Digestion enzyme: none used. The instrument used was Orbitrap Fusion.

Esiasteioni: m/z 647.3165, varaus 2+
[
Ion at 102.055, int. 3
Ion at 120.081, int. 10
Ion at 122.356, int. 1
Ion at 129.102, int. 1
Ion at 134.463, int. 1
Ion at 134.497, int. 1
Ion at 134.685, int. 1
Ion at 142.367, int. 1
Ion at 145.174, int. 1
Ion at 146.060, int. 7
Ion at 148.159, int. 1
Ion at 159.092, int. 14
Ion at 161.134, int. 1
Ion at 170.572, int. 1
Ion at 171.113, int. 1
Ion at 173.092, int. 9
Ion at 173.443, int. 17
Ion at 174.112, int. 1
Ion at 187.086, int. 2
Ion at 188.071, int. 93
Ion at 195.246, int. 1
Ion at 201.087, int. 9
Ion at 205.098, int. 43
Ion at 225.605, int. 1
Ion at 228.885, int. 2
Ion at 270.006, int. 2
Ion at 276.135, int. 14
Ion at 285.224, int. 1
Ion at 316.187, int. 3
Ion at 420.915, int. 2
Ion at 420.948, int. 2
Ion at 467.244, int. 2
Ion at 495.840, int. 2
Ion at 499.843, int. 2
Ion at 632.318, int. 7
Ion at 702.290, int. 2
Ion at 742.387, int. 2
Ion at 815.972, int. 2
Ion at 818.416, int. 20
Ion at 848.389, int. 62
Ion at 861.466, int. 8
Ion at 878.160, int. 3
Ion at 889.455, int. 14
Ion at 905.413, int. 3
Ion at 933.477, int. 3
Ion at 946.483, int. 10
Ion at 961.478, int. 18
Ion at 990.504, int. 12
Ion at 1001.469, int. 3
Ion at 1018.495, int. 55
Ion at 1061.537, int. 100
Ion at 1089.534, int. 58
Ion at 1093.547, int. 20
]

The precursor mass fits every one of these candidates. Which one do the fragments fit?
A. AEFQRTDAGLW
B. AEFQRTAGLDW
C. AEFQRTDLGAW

C

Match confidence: near certain
Explained peaks: immonium E 102.055, immonium F 120.081, immonium W 159.092, int(LG) 171.113, a2+ 173.092, y1-H2O+ 187.086, b2+ 201.087, y1+ 205.098, y2+ 276.135, b5+ 632.318, y7+ 818.416, b7+ 848.389, a8+ 933.477, y8+ 946.483, b8+ 961.478, a9+ 990.504, b9-NH3+ 1001.469, b9+ 1018.495, a10+ 1061.537, b10+ 1089.534, y9+ 1093.547